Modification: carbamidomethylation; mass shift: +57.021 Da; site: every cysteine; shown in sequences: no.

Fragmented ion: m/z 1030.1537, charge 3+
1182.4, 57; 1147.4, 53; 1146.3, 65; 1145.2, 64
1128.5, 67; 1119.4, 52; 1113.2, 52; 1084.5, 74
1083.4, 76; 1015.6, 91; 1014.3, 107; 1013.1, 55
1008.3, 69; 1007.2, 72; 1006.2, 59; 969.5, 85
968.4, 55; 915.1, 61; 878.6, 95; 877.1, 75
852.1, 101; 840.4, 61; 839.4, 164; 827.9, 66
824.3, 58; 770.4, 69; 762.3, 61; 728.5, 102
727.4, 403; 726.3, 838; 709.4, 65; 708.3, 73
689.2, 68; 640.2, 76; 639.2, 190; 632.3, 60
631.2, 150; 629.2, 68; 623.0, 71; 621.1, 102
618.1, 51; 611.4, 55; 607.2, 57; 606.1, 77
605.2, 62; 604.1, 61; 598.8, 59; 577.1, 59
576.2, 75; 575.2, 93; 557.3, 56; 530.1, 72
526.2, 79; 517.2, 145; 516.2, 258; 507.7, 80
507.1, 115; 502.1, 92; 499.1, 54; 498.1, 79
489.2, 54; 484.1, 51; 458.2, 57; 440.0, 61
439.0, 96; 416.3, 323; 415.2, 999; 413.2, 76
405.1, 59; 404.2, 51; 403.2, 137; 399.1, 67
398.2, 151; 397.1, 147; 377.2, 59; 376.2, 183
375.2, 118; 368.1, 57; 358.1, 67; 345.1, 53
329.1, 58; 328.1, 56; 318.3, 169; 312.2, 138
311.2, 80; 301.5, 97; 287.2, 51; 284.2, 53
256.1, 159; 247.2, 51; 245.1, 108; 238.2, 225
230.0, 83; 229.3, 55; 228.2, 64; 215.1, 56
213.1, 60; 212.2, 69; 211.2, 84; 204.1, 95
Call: YM(+15.99)GASLPDYMVPSAFVEMDELPLTPNGK (high)
Elemental formula: C138H210N30O44S3
Share of listed intensity explained: 39%
Organism: Bacillus subtilis
Measured neutral mass: 3087.439 Da
Order not fixed by the main ion series: Y1-G3, P7-Y9, M10-E20, P22-L23, P25-N26, G27-K28
Fragment assignments: 204.1 = y2 | 368.1 = b3 | 397.1 = y4-H2O | 398.2 = y4-NH3 | 415.2 = y4 | 416.3 = y4 13C | 439.0 = b4 | 516.2 = y5 | 526.2 = b5 | 621.1 = b6-H2O | 639.2 = b6 | 640.2 = b6 13C | 726.3 = y7 | 727.4 = y7 13C | 839.4 = y8 | 840.4 = y8 13C | 1014.3 = b9

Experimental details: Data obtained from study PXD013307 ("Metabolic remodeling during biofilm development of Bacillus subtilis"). The sample material stems from Bacillus subtilis subsp. subtilis NCIB 3610 = ATCC 6051 = DSM 10. Conditions of this sample: strain: NCIB 3610; material: pellicle biofilm cells; time: 32 h. Peptides were produced with trypsin as the protease. Frag. method: HCD. Fragment tolerance: 0.5 m/z.